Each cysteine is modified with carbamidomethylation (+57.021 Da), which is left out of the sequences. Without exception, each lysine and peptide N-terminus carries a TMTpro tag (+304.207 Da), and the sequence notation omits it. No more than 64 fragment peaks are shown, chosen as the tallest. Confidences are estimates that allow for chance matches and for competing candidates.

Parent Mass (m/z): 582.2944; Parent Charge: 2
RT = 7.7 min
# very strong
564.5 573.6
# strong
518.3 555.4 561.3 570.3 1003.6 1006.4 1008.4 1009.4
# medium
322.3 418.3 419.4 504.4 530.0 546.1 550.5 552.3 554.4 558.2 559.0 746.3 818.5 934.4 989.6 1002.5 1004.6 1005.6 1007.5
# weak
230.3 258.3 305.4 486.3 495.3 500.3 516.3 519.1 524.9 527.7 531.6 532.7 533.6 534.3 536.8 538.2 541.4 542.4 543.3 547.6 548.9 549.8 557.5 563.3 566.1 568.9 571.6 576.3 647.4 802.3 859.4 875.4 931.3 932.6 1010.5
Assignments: b2 (419.4); prec-18^2+ (573.6); b6 (647.4); y12 (802.3); b9 (818.5); b10 (875.4); b11 (932.6); b12 (989.6)
Best hit: GGGGGGGGGGGGR 90%
PTMs: only the fixed ones
Chemical formula: C38[13C]7H75N17[15N]2O17
Theoretical neutral mass: 1162.5764 Da
Share of listed intensity explained: 17%
Backbone bonds with an ion: 7 of 12
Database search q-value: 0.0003
Residues whose order the peaks leave open: none

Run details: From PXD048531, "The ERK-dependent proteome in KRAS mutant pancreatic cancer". This one is from Homo sapiens. Sample details: material: cultured cells; health: pancreatic ductal adenocarcinoma (KRAS mutant); extract: total peptides (global proteome); multiplexed conditions: SCH772984 1 uM vs vehicle (DMSO), 1 h and 24 h; fraction: 8. Enzyme used for proteolysis: trypsin. Spectra were recorded on Orbitrap Fusion Lumos using CID fragmentation. Expect fragment mass errors of up to 0.5 m/z.